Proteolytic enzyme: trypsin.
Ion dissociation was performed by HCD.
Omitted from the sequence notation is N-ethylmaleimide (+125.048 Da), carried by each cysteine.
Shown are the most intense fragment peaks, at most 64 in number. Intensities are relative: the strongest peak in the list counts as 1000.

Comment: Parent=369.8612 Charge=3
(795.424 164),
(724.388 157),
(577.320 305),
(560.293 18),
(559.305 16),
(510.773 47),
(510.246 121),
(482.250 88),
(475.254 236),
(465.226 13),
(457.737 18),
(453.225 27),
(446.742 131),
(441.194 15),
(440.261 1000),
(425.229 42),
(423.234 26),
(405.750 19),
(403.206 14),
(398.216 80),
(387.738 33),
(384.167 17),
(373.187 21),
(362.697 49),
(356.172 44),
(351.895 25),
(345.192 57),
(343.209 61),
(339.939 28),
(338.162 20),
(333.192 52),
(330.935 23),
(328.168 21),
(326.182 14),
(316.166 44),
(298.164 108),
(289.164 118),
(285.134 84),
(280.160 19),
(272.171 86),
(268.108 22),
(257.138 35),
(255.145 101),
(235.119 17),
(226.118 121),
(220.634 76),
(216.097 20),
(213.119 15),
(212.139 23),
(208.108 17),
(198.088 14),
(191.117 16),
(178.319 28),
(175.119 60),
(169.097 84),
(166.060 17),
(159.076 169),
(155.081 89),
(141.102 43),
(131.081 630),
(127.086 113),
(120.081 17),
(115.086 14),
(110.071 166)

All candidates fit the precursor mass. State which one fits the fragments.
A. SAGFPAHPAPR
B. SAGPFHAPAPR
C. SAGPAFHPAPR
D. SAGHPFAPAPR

The answer is C. b and y ion matches: 12 for A, 12 for B, 16 for C and 10 for D.

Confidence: high
Peaks accounted for: 175.119 [y1]; 272.171 [y2]; 343.209 [y3]; 440.261 [y4]; 220.634 [y4^2]; 577.320 [y5]; 289.164 [y5^2]; 724.388 [y6]; 362.697 [y6^2]; 795.424 [y7]; 398.216 [y7^2]; 446.742 [y8^2]; 298.164 [y8^3]; 475.254 [y9^2]; 510.773 [y10^2]; 159.076 [b2]; 216.097 [b3]; 255.145 [y2-NH3]; 326.182 [y3-NH3]; 423.234 [y4-NH3]; 560.293 [y5-NH3]; 198.088 [b3-H2O]; 131.081 [a2]; 127.086 [int GP-CO]; 141.102 [int PA-CO]; 155.081 [int GP]; 169.097 [int PA]; 226.118 [int AGP]; 235.119 [int HP]; 257.138 [int FH-CO]; 285.134 [int FH]; 316.166 [int PAF]; 356.172 [int AFH]; 373.187 [int GPAF]; 403.206 [int HPAP]; 453.225 [int PAFH]; 110.071 [H immonium]; 120.081 [F immonium]